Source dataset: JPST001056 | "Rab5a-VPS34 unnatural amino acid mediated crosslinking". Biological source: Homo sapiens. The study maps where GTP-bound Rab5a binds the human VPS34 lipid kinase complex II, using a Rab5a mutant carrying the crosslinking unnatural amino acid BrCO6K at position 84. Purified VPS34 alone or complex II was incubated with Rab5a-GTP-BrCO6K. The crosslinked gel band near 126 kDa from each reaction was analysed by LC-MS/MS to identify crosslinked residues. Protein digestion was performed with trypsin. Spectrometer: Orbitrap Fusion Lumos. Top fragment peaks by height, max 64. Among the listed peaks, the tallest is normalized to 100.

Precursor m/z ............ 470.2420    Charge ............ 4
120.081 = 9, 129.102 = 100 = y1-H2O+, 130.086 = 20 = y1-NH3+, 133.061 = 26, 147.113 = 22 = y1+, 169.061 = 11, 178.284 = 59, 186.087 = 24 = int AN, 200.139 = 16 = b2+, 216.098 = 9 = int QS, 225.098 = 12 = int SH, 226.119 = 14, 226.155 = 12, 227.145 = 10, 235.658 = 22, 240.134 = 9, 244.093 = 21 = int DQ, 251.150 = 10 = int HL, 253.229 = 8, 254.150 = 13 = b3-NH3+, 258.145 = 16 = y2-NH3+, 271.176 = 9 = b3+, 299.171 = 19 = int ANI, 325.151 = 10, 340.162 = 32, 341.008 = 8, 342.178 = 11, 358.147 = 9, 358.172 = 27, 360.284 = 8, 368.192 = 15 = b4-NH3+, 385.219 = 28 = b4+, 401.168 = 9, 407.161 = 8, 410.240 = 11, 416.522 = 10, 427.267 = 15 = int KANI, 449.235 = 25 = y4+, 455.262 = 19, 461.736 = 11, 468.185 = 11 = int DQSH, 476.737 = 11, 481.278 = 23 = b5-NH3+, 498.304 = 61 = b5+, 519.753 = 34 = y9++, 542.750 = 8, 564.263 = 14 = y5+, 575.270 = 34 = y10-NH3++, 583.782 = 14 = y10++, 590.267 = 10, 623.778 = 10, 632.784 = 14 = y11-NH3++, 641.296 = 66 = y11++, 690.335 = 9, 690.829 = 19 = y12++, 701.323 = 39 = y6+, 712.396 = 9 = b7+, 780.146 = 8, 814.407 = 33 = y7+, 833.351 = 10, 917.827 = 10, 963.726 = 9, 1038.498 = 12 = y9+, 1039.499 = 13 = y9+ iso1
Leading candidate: AKANIVDQSHLHDSSQK
P(correct): 0.99
Alternative assignments: none
Modified residues: none; Elemental formula: C78H128N26O28; Precursor error: -0.1 ppm; Bonds covered: 12 of 16; Protein match: Phosphoinositide 3-kinase regulatory subunit 4 (PIK3R4, Q99570); Location: 800-816